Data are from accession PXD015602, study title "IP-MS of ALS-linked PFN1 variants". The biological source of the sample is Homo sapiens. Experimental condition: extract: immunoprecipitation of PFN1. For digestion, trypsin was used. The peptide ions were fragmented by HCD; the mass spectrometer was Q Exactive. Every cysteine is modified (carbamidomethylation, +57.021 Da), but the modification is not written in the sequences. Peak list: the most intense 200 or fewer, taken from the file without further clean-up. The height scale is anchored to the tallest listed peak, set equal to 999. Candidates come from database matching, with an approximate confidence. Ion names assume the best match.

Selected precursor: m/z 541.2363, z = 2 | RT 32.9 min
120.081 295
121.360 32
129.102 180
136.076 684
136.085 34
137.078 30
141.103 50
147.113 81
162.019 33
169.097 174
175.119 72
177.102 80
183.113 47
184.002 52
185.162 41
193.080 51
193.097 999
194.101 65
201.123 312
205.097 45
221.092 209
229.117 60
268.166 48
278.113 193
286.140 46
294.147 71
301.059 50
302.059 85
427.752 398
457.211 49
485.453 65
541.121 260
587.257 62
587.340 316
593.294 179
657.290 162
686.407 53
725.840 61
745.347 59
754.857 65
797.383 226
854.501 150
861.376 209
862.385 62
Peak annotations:
- y1 +K, 147.113
- y2 +M[Oxidation], 294.147
- y3 +Y, 457.211
- y5 +AE, 657.290
- y7 +GF, 861.376
- b2 +GY, 221.092
- b3 +G, 278.113
- y1-H2O, 129.102
- y5-CH4SO, 593.294
- y7-CH4SO, 797.383
- a2, 193.097
- int GF-CO, 177.102
- int GF, 205.097
- imm F, 120.081
- imm Y, 136.076
- imm Y 13C, 137.078
- a2 13C, 194.101
- y7 13C, 862.385
Proposed peptides: {"GYGFAEYM[Oxidation]K": "99%"}
Theoretical neutral mass: 1080.4586 Da | Intensity explained: 59% | Backbone bonds with an ion: 6 of 8 | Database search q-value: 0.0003 | Protein's organism: Homo sapiens | Neutral mass: 1080.458 Da | Order not shown by the fragments: G1-Y2, A5-E6